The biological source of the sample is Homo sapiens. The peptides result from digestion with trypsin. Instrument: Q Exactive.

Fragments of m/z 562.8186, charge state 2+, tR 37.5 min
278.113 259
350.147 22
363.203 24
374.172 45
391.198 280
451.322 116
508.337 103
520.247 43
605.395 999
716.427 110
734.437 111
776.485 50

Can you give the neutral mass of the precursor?
Result 1123.623 Da; calc: (m/z − 1.00728) × 2.

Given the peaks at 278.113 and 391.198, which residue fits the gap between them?
Difference 113.085, in line with leucine or isoleucine (L/I) (residue mass 113.084).

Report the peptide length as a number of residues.
The peptide has 7 residues.

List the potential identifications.
1) NYLEPGK(tmtpro)	99%

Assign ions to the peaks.
y3 = 605.395; b3 = 391.198; b2 = 278.113; y1 = 451.322; y4 = 734.437; y4-H2O = 716.427; y2 = 508.337; b3-NH3 = 374.172; b4 = 520.247; a3 = 363.203